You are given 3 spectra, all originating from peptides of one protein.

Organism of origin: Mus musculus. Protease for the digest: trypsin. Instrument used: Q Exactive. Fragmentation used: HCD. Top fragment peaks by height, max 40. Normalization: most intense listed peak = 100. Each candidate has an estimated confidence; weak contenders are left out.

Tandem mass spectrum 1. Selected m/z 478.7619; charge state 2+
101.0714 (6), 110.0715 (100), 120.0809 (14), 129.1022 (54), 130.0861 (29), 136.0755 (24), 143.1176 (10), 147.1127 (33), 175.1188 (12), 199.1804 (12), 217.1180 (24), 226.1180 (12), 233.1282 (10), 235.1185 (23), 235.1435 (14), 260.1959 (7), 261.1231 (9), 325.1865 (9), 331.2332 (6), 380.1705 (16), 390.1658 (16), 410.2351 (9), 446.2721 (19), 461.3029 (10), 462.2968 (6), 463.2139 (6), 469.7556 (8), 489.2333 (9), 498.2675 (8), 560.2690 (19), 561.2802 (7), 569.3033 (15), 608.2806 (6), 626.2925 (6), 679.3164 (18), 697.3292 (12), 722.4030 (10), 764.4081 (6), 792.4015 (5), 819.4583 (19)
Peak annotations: 147.11 y1, 260.20 y2, 331.23 y3, 722.40 y6, 819.46 y7, 410.24 y7 2+, 235.12 b2, 626.29 b5, 697.33 b6, 129.10 y1-H2O, 130.09 y1-NH3, 380.17 b3-H2O, 608.28 b5-H2O, 679.32 b6-H2O, 792.40 b7-H2O, 469.76 p-H2O 2+, 233.13 PY-CO internal, 261.12 PY internal, 390.17 PYE internal, 489.23 PYEV internal, 560.27 PYEVA internal, 110.07 H immonium, 136.08 Y immonium
Best candidate: HPYEVAIK [99%]

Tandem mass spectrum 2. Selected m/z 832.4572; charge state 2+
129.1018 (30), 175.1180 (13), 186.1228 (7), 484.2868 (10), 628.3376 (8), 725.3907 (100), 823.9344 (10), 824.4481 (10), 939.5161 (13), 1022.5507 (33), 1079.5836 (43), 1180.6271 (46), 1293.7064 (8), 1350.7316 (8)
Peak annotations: 175.12 y1, 628.34 y6, 725.39 y7, 1022.55 y10, 1079.58 y11, 1180.63 y12, 1293.71 y13, 1350.73 y14, 186.12 b2, 484.29 b5, 939.52 b10
Best candidate: KGQGLTGPSLPPGTPTR [99%]

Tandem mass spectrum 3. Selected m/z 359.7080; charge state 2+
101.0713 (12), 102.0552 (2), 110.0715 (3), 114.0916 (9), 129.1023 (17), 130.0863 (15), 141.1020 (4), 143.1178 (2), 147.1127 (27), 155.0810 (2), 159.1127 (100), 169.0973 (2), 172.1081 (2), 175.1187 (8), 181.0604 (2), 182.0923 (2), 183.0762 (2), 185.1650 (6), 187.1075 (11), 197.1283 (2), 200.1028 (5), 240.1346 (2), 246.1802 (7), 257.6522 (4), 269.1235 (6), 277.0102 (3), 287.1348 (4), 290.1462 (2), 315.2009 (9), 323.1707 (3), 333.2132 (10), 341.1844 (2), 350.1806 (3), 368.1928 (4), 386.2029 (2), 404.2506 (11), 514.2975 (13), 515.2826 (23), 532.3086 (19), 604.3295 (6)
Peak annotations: 147.11 y1, 246.18 y2, 333.21 y3, 404.25 y4, 532.31 y5, 187.11 b2, 386.20 b4, 129.10 y1-H2O, 130.09 y1-NH3, 315.20 y3-H2O, 514.30 y5-H2O, 515.28 y5-NH3, 257.65 y5-H2O 2+, 169.10 b2-H2O, 368.19 b4-H2O, 159.11 a2, 172.11 QA-CO internal, 200.10 QA internal, 269.12 QAS-H2O internal, 287.13 QAS internal, 101.07 Q immonium
Best candidate: SVQASVK [99%]

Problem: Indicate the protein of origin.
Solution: Peroxisomal bifunctional enzyme (Ehhadh, Q9DBM2).

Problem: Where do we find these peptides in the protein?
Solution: SVQASVK (234-240), HPYEVAIK (241-248), KGQGLTGPSLPPGTPTR (530-546).

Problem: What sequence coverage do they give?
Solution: A total of 32 of 718 residues (4%).